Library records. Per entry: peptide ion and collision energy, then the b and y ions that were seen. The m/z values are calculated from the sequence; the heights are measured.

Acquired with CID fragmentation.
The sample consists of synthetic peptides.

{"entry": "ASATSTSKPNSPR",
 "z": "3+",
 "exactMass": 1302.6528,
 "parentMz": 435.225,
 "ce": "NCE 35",
 "mz": [159.076,175.119,230.114,272.172,285.653,331.161,349.701,359.204,367.688,393.217,418.193,443.741,473.235,473.247,487.257,519.241,537.781,565.278,570.299,573.299,606.273,616.815,734.368],
 "intensity": [0.13,0.01,0.02,0.01,0.04,0.15,0.04,0.04,0.02,0.09,0.07,0.33,0.03,0.03,0.61,0.09,0.70,0.04,0.05,1.00,0.01,0.11,0.01],
 "ann": ["b2","y1","b3","y2","y5 2+","b4","y6 2+","y3","b8 2+","y7 2+","b5","y8 2+","b10 2+","y4","y9 2+","b6","y10 2+","b12 2+","y5","y11 2+","b7","y12 2+","b8"]}

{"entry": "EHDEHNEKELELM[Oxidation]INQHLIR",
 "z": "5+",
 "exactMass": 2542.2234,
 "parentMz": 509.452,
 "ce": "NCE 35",
 "mz": [175.119,180.120,201.147,216.751,222.806,256.093,260.821,267.109,269.677,288.203,298.515,324.622,333.706,340.477,347.527,381.644,382.136,383.492,385.222,390.727,401.287,421.186,428.236,446.165,447.269,464.201,465.931,510.212,520.787,538.346,550.907,551.643,574.734,577.329,588.602,594.657,626.616,631.276,632.672,641.850,648.237,666.405,669.302,678.358,695.797,698.392,714.988,752.339,759.715,762.914,780.448,825.857,826.961,882.399,891.323,891.483,893.532,939.420,1003.450,1040.567,1081.555],
 "intensity": [0.07,0.05,0.02,0.01,0.01,0.01,0.04,0.06,0.16,0.24,0.02,0.18,0.04,0.02,0.11,0.03,0.19,0.04,0.51,0.29,0.48,0.03,0.03,0.04,0.94,0.11,0.17,0.02,1.00,0.26,0.05,0.10,0.01,1.00,0.14,0.09,0.19,0.04,0.54,0.25,0.04,0.09,0.04,0.16,0.07,0.10,0.03,0.02,0.01,0.01,0.07,0.01,0.02,0.01,0.02,0.02,0.03,0.01,0.01,0.01,0.01],
 "ann": ["y1","y4 3+","y3 2+","b5 3+","y5 3+","b4 2+","y6 3+","b2","y4 2+","y2","y7 3+","b5 2+","y5 2+","b8 3+","y8 3+","b6 2+","b3","b9 3+","y9 3+","y6 2+","y3","b10 3+","y10 3+","b7 2+","y7 2+","b11 3+","y11 3+","b8 2+","y8 2+","y4","b13 3+","y13 3+","b9 2+","y9 2+","b14 3+","y14 3+","b15 3+","b10 2+","y15 3+","y10 2+","b5","y5","b16 3+","y16 3+","b11 2+","y11 2+","b17 3+","b12 2+","y18 3+","y12 2+","y6","b13 2+","y13 2+","b14 2+","b7","y14 2+","y7","b15 2+","b16 2+","y8","y17 2+"]}

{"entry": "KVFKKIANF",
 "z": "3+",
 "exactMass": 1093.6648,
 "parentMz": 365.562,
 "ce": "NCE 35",
 "mz": [114.589,166.086,188.123,228.171,252.171,296.676,372.760,375.239,408.279,434.258,464.250,465.300,483.792,503.334,592.345,631.429,720.440,744.513,815.550,867.509],
 "intensity": [0.01,0.85,0.01,0.02,0.01,0.01,0.05,0.05,0.11,0.24,0.02,1.00,0.44,0.05,0.04,0.01,0.02,0.01,0.01,0.01],
 "ann": ["b2 2+","y1","b3 2+","b2","b4 2+","y5 2+","b6 2+","b3","b7 2+","y7 2+","y4","b8 2+","y8 2+","b4","y5","b5","y6","b6","b7","y7"]}

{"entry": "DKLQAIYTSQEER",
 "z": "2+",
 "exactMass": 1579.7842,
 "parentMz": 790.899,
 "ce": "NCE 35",
 "mz": [244.129,304.162,335.200,357.213,375.175,433.204,456.707,467.256,485.272,513.249,548.767,556.309,561.263,574.801,612.796,639.322,648.295,669.338,669.393,733.386,749.342,832.456,912.406,933.504,1020.536,1025.490,1096.527,1148.595,1224.585,1277.637,1337.670,1406.680,1465.765],
 "intensity": [0.02,0.07,0.01,0.07,0.01,0.04,0.01,0.02,0.04,0.01,0.01,0.06,0.05,0.01,0.01,0.01,0.19,0.23,0.23,0.29,0.35,0.10,1.00,0.05,0.02,0.49,0.53,0.02,0.33,0.06,0.19,0.03,0.01],
 "ann": ["b2","y2","b6 2+","b3","y6 2+","y3","y7 2+","b8 2+","b4","y8 2+","y9 2+","b5","y4","b10 2+","y10 2+","b11 2+","y5","y11 2+","b6","y12 2+","y6","b7","y7","b8","b9","y8","y9","b10","y10","b11","y11","b12","y12"]}

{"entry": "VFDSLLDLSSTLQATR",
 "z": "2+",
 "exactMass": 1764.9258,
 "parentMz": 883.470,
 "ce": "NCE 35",
 "mz": [276.167,347.204,362.171,432.233,449.203,475.262,546.288,562.287,588.346,602.830,659.372,675.371,689.394,760.402,776.426,790.398,833.936,863.458,903.482,976.542,990.514,1077.546,1091.569,1178.594,1204.653,1291.678,1317.737,1404.769,1419.737,1490.774,1519.796,1591.821],
 "intensity": [0.09,0.26,0.03,0.01,0.03,0.51,0.01,0.11,0.35,0.01,0.02,0.23,0.36,0.04,0.84,0.24,0.03,1.00,0.36,0.26,0.39,0.05,0.60,0.08,0.50,0.19,0.06,0.04,0.22,0.16,0.02,0.16],
 "ann": ["y2","y3","b3","y8 2+","b4","y4","y10 2+","b5","y5","y11 2+","y12 2+","b6","y6","y14 2+","y7","b7","y15 2+","y8","b8","y9","b9","b10","y10","b11","y11","b12","y12","y13","b13","b14","y14","b15"]}

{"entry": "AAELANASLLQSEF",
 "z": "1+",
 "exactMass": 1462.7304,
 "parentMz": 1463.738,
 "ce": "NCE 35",
 "mz": [456.245,510.219,570.288,623.304,641.325,728.357,736.388,823.420,841.441,894.457,954.525,1008.500,1079.537,1082.584,1169.616,1192.621,1298.659,1321.663,1392.701],
 "intensity": [0.05,0.02,0.08,0.08,0.08,0.10,0.06,0.83,0.45,0.07,1.00,0.17,0.11,0.89,0.68,0.11,0.95,0.08,0.03],
 "ann": ["b5","y4","b6","y5","b7","b8","y6","y7","b9","y8","b10","y9","y10","b11","b12","y11","b13","y12","y13"]}

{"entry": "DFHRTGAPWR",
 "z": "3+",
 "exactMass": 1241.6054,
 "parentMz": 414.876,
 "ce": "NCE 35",
 "mz": [175.119,181.103,200.584,229.629,263.103,265.148,278.635,344.182,357.670,361.198,393.188,400.162,422.233,441.714,458.251,490.762,529.288,534.754,556.263,564.297,586.310,657.310,687.357,714.332,785.369,843.458,882.422,980.517],
 "intensity": [0.09,0.01,0.01,0.13,0.07,0.03,0.03,0.03,0.11,0.07,0.28,0.12,0.14,0.03,0.35,1.00,0.09,0.03,0.06,0.08,0.12,0.01,0.04,0.01,0.04,0.01,0.01,0.01],
 "ann": ["y1","y2 2+","b3 2+","y3 2+","b2","y4 2+","b4 2+","y6 2+","b6 2+","y2","b7 2+","b3","y7 2+","b8 2+","y3","y8 2+","y4","b9 2+","b4","y9 2+","y5","b5","y6","b6","b7","y7","b8","y8"]}

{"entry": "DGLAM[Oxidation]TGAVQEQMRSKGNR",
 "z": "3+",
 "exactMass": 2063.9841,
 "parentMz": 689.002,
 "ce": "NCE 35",
 "mz": [281.159,286.140,289.162,346.183,357.177,359.209,424.730,474.278,488.759,504.212,553.280,561.310,605.260,617.309,662.281,666.844,702.362,717.411,730.873,733.319,781.397,796.364,832.387,848.452,854.914,860.411,888.922,890.433,945.943,946.975,960.445,975.486,976.510,1089.488,1105.553,1217.547,1233.612,1332.680,1348.587,1460.739,1504.688],
 "intensity": [0.01,0.11,0.01,0.01,0.06,0.01,0.01,0.01,0.03,0.05,0.05,0.02,0.04,0.18,0.12,0.11,0.14,0.01,0.72,0.02,1.00,0.01,0.02,0.01,0.98,0.02,0.01,0.85,0.02,0.02,0.01,0.01,0.01,0.01,0.01,0.01,0.01,0.01,0.01,0.01,0.01],
 "ann": ["y5 2+","b3","y2","y3","b4","y6 2+","y7 2+","y4","y8 2+","b5","y9 2+","y5","b6","y10 2+","b7","y11 2+","y12 2+","y6","y13 2+","b8","y14 2+","b15 2+","b9","y7","y15 2+","b16 2+","b17 2+","y16 2+","b18 2+","y17 2+","b10","y18 2+","y8","b11","y9","b12","y10","y11","b13","y13","b14"]}

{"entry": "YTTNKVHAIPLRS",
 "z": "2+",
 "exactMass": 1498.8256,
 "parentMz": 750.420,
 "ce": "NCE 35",
 "mz": [265.118,354.190,366.166,375.235,397.238,446.772,458.238,472.288,480.209,510.819,563.306,585.372,608.304,618.365,656.409,668.888,697.899,707.372,793.468,844.431,892.536,915.468,1020.631,1028.552,1125.605,1134.674,1235.722,1238.689],
 "intensity": [0.08,0.02,0.02,0.02,0.04,0.02,0.03,1.00,0.05,0.04,0.05,0.27,0.11,0.26,0.31,0.10,0.44,0.75,0.74,0.16,0.46,0.21,0.16,0.72,0.01,0.02,0.02,0.02],
 "ann": ["b2","b6 2+","b3","y3","y7 2+","y8 2+","b8 2+","y4","b4","y9 2+","b10 2+","y5","b5","y11 2+","y6","y12 2+","b12 2+","b6","y7","b7","y8","b8","y9","b9","b10","y10","y11","b11"]}

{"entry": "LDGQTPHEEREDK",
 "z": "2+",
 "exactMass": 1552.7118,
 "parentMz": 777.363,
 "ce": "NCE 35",
 "mz": [229.118,262.140,286.140,375.182,391.182,403.188,414.198,471.717,515.246,520.244,547.283,570.768,582.276,612.299,646.797,663.308,676.326,704.310,720.821,749.358,805.369,878.400,942.428,1007.443,1039.480,1140.528,1163.544,1292.587,1325.608,1407.614],
 "intensity": [0.01,0.01,0.01,0.01,0.01,0.01,0.01,0.02,0.02,0.04,0.05,0.02,0.01,0.01,0.02,1.00,0.07,0.28,0.04,0.03,0.04,0.06,0.02,0.04,0.31,0.05,0.01,0.03,0.01,0.02],
 "ann": ["b2","y2","b3","b7 2+","y3","y6 2+","b4","y7 2+","b5","y8 2+","y4","y9 2+","b10 2+","b6","b11 2+","y11 2+","y5","b12 2+","y12 2+","b7","y6","b8","y7","b9","y8","y9","b10","b11","y11","b12"]}

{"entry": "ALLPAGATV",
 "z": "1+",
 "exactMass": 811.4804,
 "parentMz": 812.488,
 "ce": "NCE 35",
 "mz": [290.171,298.213,347.193,395.265,418.230,466.302,515.282,523.324,594.361,628.366,695.409,741.451],
 "intensity": [0.02,0.01,0.01,0.01,0.01,0.04,1.00,0.11,0.58,0.18,0.47,0.01],
 "ann": ["y3","b3","y4","b4","y5","b5","y6","b6","b7","y7","b8","y8"]}

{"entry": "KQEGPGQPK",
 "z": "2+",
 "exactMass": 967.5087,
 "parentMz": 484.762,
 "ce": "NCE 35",
 "mz": [147.113,215.126,222.116,244.166,257.161,263.653,299.153,356.685,363.182,372.224,386.203,411.709,420.714,429.246,443.225,526.298,540.278,583.320,597.299,712.362,725.358,822.410,840.421],
 "intensity": [0.12,0.19,0.12,0.67,0.11,0.09,0.04,0.16,0.05,0.32,0.36,0.26,0.72,0.04,0.27,0.40,0.60,0.59,1.00,0.74,0.50,0.11,0.91],
 "ann": ["y1","y4 2+","b4 2+","y2","b2","y5 2+","b6 2+","y7 2+","b7 2+","y3","b3","b8 2+","y8 2+","y4","b4","y5","b5","y6","b6","y7","b7","b8","y8"]}

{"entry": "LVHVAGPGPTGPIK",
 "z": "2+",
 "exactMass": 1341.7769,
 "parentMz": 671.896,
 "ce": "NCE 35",
 "mz": [213.160,260.197,335.200,350.219,357.250,366.214,383.727,412.237,414.271,447.756,449.287,465.264,493.775,497.290,515.319,520.324,542.301,565.819,577.346,598.843,612.372,615.354,731.420,766.446,823.467,828.473,894.504,929.520,986.542,993.573,1083.595,1130.632,1196.679],
 "intensity": [0.01,0.01,0.01,0.30,0.01,0.01,0.01,0.01,0.03,0.01,0.23,0.01,0.01,0.01,0.01,0.33,0.01,1.00,0.23,0.02,0.03,0.04,0.02,0.36,0.70,0.01,0.87,0.03,0.02,0.31,0.01,0.04,0.05],
 "ann": ["b2","y2","y7 2+","b3","y3","b8 2+","y8 2+","y9 2+","y4","y10 2+","b4","b10 2+","b11 2+","y11 2+","y5","b5","b12 2+","y12 2+","b6","b13 2+","y6","y13 2+","b8","y8","y9","b9","y10","b10","b11","y11","b12","y12","b13"]}

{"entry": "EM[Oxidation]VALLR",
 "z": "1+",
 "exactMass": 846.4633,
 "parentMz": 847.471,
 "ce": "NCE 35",
 "mz": [288.203,376.154,401.287,447.191,472.324,560.275,571.393,673.359,718.428],
 "intensity": [0.08,0.01,1.00,0.19,0.01,0.37,0.02,0.24,0.14],
 "ann": ["y2","b3","y3","b4","y4","b5","y5","b6","y6"]}